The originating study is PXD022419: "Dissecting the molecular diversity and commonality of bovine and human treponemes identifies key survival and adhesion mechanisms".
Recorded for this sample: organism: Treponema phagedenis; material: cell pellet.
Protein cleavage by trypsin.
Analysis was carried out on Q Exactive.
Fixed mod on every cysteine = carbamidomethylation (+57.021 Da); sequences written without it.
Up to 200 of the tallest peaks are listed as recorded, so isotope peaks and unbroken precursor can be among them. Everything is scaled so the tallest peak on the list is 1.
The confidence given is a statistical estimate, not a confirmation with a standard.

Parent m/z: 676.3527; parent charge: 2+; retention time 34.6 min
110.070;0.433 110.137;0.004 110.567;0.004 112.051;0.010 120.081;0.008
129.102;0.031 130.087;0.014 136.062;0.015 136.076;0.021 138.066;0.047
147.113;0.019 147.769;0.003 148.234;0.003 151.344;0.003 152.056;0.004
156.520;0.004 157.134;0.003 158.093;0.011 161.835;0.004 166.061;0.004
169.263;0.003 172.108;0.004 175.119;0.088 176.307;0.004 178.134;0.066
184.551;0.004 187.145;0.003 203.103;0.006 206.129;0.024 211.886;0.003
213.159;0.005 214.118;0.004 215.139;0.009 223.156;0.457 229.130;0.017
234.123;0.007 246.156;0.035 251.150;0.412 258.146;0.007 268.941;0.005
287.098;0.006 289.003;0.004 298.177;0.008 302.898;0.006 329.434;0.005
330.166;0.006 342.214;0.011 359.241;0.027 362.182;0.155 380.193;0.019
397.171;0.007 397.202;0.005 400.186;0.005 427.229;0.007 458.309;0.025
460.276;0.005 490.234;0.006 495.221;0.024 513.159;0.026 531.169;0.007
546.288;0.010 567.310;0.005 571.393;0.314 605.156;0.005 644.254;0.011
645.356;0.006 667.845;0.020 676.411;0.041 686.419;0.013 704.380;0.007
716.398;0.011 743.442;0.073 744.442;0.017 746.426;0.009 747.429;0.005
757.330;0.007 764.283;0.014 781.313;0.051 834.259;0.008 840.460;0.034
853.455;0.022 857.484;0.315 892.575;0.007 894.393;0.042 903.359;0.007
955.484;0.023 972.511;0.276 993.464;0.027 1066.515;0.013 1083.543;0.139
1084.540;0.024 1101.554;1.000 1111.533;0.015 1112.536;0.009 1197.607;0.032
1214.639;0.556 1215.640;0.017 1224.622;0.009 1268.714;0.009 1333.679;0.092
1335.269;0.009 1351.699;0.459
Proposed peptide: HLEDNGDIVIAR (99%)
Modifications: none; Molecular formula: C57H94N18O20; Mass error: +1.2 ppm; Share of listed intensity explained: 87%; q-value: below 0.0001
Matched peaks: y1 (175.119), y2 (246.156), y3 (359.241), y4 (458.309), y5 (571.393), y6 (686.419), y7 (743.442), y8 (857.484), y9 (972.511), y10 (1101.554), y11 (1214.639), b2 (251.150), b3 (380.193), b4 (495.221), b7 (781.313), b8 (894.393), b9 (993.464), y1-17 (158.093), y2-17 (229.130), y3-17 (342.214), y8-17 (840.460), y9-17 (955.484), y10-18 (1083.543), y11-17 (1197.607), b3-18 (362.182), b7-17 (764.283), a2 (223.156), precursor-17^2+ (667.845), precursor (1351.699), IV internal (213.159), DNG internal (287.098), NGDI internal (400.186), imm. H (110.070), y7 13C (744.442), y10-18 13C (1084.540), y11 13C (1215.640)